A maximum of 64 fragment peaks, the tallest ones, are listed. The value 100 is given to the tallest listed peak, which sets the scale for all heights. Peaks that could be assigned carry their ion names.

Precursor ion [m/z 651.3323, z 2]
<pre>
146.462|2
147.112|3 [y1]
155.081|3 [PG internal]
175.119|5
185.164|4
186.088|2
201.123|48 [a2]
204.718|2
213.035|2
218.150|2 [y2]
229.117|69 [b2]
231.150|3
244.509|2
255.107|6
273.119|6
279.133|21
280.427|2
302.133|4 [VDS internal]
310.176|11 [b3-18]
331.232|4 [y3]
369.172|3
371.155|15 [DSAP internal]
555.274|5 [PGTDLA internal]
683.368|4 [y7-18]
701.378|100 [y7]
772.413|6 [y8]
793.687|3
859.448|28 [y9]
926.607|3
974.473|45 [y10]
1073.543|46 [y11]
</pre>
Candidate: VEVDSAPGTDLAK
Probability correct: 0.99
Mods: none; Elemental formula: C55H92N14O22; Precursor mass error: -0.8 ppm; Matched intensity: 85%; Cleavages seen: 8 of 12; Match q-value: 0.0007; Protein match: Keratin, type I cytoskeletal 19 (KRT19, P08727); Neutral mass: 1300.650 Da

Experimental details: The biological material was derived from Homo sapiens. Sample details: strain: LS174T; material: colon epithelial cell line. Enzymatic digestion was performed using trypsin. The mass spectrometer used for acquisition was Q Exactive. Processing: isotope clusters collapsed and converted to charge 1; other peaks left as measured.